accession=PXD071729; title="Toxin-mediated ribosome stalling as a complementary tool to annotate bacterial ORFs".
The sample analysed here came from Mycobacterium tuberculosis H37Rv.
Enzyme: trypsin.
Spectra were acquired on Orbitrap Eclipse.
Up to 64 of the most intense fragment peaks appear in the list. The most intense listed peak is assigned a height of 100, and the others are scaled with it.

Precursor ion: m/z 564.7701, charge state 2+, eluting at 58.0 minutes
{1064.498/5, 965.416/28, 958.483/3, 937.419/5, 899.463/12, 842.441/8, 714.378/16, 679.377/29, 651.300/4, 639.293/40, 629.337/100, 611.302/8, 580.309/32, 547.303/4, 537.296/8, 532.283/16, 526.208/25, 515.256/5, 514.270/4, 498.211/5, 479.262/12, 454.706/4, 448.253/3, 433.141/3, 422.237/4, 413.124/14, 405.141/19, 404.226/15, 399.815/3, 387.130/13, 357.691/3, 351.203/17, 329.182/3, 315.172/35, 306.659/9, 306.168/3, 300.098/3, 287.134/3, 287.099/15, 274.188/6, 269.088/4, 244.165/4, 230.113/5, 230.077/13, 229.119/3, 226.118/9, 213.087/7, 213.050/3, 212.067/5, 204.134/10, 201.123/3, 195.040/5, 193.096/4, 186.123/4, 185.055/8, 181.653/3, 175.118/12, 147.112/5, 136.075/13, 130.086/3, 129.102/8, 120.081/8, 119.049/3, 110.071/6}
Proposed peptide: DNGYVTGAFGK
Match probability: 99%
Modifications: none | Precursor mass error: +0.8 ppm | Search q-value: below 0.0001 | Observed mass: 1127.526 Da
Annotation:
ion	m/z
y6	580.309
y7	679.377
y3	351.203
b3	287.099
Imm-Y	136.075
b2	230.077
y9	899.463
y5	479.262
y2	204.134
y8	842.441
y1-H2O	129.102
Imm-F	120.081
y1	147.112
b2-H2O	212.067
internal TGA	230.113
y2-H2O	186.123
b3-H2O	269.088
y4	422.237
b2-NH3	213.050
internal VTGA	329.182
y1-NH3	130.086
Likely also present: C[Carbamidomethyl]DHLLPDGGVPQTQR [z=3] - y1 175.118, y3 404.226, b3 413.124, b4 526.208, y4 532.283, y5 629.337, b5 639.293, b9 965.416